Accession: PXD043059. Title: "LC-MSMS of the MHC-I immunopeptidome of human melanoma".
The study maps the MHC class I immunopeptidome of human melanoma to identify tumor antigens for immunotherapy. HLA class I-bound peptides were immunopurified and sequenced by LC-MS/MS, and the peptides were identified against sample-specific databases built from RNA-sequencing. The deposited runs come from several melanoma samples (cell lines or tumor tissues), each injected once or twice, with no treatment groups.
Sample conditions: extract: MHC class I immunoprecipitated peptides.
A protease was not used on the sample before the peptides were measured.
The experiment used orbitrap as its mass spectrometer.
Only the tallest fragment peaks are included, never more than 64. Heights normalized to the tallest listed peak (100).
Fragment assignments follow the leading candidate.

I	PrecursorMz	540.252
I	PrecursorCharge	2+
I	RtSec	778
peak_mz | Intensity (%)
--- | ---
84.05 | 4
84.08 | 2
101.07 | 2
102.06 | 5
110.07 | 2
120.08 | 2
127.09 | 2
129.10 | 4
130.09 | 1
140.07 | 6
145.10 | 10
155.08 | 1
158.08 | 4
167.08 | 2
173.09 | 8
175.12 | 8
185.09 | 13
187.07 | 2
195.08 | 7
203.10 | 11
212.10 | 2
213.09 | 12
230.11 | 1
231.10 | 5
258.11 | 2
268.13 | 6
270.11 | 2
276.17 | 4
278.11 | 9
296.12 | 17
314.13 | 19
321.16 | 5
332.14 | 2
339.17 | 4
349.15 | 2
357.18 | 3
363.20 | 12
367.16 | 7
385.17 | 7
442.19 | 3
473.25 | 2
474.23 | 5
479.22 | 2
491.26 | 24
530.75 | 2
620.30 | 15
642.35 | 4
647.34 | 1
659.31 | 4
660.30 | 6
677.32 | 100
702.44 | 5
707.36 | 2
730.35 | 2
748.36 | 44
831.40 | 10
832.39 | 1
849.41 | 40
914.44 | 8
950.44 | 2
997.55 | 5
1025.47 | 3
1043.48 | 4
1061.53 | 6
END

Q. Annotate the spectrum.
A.
* 175.12 = y(1) +R
* 276.17 = y(2) +T
* 363.20 = y(3) +S
* 491.26 = y(4) +Q
* 620.30 = y(5) +E
* 677.32 = y(6) +G
* 339.17 = y(6)(2+)
* 748.36 = y(7) +A
* 849.41 = y(8) +T
* 950.44 = y(9) +T
* 231.10 = b(2) +ET
* 332.14 = b(3) +T
* 473.25 = y(4)-H2O
* 474.23 = y(4)-NH3
* 659.31 = y(6)-H2O
* 660.30 = y(6)-NH3
* 730.35 = y(7)-H2O
* 831.40 = y(8)-H2O
* 832.39 = y(8)-NH3
* 213.09 = b(2)-H2O
* 314.13 = b(3)-H2O
* 385.17 = b(4)-H2O
* 442.19 = b(5)-H2O
* 102.06 = a(1)
* 203.10 = a(2)
* 145.10 = internal TA-CO
* 155.08 = internal TA-H2O
* 173.09 = internal TA
* 187.07 = internal GE
* 212.10 = internal TAG-H2O
* 230.11 = internal TAG
* 258.11 = internal EQ
* 84.05 = immonium E-H2O
* 101.07 = immonium Q

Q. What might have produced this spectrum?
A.
1) ETTAGEQSTR (prob. 99%)

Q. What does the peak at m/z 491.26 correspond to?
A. Identity of m/z 491.26: y(4) - the last 4 residues (QSTR), charge 1+.

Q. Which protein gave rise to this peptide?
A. Guanine nucleotide-binding protein-like 3 (GNL3, Q9BVP2), residues 519 to 528.

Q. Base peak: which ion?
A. Ion y(6) is the peak at m/z 677.32: the last 6 residues (GEQSTR), charge 1+.